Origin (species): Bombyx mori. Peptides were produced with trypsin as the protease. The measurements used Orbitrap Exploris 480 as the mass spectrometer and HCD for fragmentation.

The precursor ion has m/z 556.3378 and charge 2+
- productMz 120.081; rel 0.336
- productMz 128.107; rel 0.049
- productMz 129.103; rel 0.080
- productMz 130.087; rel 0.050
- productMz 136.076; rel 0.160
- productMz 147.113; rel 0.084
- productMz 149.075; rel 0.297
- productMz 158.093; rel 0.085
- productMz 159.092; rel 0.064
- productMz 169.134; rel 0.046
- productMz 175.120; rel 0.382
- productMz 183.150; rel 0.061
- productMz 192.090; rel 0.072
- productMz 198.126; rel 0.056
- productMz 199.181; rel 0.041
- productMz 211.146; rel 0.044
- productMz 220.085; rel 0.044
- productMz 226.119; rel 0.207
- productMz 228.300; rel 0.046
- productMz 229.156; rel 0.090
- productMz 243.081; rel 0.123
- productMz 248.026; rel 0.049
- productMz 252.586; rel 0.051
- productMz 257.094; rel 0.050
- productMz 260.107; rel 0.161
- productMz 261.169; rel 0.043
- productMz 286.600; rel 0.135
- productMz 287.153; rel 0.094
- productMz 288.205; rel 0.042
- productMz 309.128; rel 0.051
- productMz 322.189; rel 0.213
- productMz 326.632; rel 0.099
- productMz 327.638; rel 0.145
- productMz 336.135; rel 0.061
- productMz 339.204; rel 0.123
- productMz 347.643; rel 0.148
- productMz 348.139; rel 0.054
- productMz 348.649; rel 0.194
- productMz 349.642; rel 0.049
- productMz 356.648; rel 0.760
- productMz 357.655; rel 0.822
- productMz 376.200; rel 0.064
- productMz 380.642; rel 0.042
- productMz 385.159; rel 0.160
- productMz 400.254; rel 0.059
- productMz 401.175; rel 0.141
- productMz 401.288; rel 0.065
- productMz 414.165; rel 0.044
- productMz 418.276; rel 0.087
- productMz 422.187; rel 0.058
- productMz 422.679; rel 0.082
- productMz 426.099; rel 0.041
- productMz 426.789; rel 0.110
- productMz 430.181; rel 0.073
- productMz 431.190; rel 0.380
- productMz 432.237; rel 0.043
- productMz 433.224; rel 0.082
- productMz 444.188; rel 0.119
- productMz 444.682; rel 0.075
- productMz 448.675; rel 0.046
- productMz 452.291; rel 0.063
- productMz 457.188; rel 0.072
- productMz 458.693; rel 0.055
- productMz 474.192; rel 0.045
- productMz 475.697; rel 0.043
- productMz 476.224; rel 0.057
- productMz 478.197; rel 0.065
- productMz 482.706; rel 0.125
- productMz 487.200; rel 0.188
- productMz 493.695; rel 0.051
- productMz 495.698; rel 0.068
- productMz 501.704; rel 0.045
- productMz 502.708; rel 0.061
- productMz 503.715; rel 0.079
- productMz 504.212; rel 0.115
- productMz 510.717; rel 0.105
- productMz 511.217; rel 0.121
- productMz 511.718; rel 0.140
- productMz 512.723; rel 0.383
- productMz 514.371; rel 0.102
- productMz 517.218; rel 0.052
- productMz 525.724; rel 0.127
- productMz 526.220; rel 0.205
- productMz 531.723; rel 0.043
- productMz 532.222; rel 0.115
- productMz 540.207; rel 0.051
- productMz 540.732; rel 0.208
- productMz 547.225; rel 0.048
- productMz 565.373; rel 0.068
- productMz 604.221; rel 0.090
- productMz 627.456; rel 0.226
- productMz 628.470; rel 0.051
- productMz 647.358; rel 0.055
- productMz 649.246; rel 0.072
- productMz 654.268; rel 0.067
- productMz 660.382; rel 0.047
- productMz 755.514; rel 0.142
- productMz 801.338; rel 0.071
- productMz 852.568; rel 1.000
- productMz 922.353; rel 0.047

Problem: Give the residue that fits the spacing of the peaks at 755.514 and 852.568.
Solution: The interval measures 97.054 and matches proline (P), residue mass 97.053.

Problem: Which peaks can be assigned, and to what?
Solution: {"175.120": "y1 +R", "288.205": "y2 +L", "401.288": "y3 +L", "514.371": "y4 +L", "627.456": "y5 +I", "755.514": "y6 +Q", "852.568": "y7 +P", "426.789": "y7²⁺", "260.107": "b2 +MQ", "158.093": "y1-NH3", "418.276": "y7-NH3²⁺", "243.081": "b2-NH3", "339.204": "internal PQI", "452.291": "internal PQIL", "565.373": "internal PQILL"}

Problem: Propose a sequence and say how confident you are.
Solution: MQPQILLLR (0.99)

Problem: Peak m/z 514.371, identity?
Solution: The annotation at m/z 514.371 is y4, which stands for the last 4 residues (LLLR), charge 1+.

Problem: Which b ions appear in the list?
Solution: b2.